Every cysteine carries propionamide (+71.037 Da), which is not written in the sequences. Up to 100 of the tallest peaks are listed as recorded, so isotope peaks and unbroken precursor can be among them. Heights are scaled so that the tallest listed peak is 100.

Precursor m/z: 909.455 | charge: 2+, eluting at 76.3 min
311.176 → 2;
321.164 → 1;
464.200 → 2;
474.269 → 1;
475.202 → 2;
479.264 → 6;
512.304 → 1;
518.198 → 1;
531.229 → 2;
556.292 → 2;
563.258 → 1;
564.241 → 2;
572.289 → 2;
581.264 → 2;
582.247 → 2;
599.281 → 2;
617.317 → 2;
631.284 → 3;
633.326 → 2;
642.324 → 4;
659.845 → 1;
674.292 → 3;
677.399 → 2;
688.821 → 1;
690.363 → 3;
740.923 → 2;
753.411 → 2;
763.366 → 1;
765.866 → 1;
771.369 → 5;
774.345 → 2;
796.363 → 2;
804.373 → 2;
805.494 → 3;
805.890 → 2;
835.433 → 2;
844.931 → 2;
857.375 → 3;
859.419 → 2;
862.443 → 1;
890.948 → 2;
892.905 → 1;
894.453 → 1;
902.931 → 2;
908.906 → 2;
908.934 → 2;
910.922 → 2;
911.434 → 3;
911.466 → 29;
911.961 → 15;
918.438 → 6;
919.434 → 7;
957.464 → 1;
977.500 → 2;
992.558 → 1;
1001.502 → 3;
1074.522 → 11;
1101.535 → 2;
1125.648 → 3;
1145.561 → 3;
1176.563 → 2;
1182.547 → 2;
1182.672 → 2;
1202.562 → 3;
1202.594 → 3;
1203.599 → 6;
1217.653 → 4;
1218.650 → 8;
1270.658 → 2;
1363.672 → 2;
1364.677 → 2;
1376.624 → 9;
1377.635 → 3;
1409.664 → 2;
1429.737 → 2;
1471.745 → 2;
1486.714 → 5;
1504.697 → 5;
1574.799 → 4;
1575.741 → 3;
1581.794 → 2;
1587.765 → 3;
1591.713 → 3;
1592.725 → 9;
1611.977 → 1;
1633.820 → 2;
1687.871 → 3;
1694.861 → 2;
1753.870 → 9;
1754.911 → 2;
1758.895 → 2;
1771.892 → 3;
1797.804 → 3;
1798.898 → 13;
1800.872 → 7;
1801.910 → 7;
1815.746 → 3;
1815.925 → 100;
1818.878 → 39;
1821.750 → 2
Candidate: ILSQCGAGVFEYFNAK
Confidence: 90%
Alternative assignments: n/a
Explained intensity: 15%
Cleavages seen: 11 of 15
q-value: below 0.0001
Species: Homo sapiens
Residues whose order the peaks leave open: G8-V9, N14-K16
Peaks accounted for:
479.26 → y4
642.32 → y5
771.37 → y6
918.44 → y7
1074.52 → y9
1145.56 → y10
1202.59 → y11
1376.62 → y12
688.82 → y12++
1504.70 → y13
1591.71 → y14
796.36 → y14++
1176.56 → b11
1486.71 → b13
599.28 → b5-NH3
1377.64 → y12 isotope

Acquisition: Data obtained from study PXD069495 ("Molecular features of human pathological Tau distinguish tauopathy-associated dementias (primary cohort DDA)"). In terms of species, the sample is from Homo sapiens. Experimental condition: material: cerebral cortex; clinical group: chronic traumatic encephalopathy; extract: sarkosyl-insoluble fraction. Digestion was done with trypsin. Mass spectrometer used: timsTOF Pro.